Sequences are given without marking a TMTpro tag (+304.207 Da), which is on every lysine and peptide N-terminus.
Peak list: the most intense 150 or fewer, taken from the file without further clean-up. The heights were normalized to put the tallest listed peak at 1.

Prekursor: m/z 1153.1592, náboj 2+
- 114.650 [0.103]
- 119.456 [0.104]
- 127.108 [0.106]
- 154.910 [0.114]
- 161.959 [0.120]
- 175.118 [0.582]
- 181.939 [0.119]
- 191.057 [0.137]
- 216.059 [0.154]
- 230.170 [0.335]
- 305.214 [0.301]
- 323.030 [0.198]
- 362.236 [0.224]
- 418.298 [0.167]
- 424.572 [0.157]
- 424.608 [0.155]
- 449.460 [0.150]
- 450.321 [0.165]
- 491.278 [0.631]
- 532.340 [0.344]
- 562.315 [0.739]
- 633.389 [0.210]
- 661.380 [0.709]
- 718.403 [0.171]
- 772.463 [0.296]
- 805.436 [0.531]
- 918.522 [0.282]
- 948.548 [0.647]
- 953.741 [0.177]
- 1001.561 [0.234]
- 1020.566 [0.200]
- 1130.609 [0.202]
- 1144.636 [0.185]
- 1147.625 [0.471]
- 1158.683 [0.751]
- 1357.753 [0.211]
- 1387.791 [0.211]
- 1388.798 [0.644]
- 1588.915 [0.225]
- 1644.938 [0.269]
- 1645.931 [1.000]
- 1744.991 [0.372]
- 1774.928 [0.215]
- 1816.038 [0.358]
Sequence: GEAVGSITQPLPSSYLIIR - near certain, 99%
Molecular formula: C98[13C]7H174N24[15N]2O31
Precursor error: +1.1 ppm
Bonds covered: 10 of 18
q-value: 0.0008
Source protein: Oxysterol-binding protein-related protein 8 (Osbpl8, B9EJ86)
Protein's organism: Mus musculus
Residues the ladder does not order: T8-Q9, P10-L11, P12-I18
Assignments:
175.118 y1
305.214 tag ion
362.236 b1
491.278 b2
562.315 b3
633.389 a4
661.380 b4
718.403 b5
805.436 b6
918.522 b7
948.548 y8
1001.561 b8-H2O
1130.609 b9-NH3
1144.636 parent-NH3^2
1147.625 b9
1158.683 y10
1357.753 b11
1387.791 y12
1644.938 y15
1774.928 b15-NH3

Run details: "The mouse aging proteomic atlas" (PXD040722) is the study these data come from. In terms of species, the sample is from Mus musculus. The sample: strain: C57BL/6J; genotype: wild type; mixed in run: ages 6, 15, 24 and 30 months. Digestion: trypsin. MS used: Orbitrap Fusion Lumos.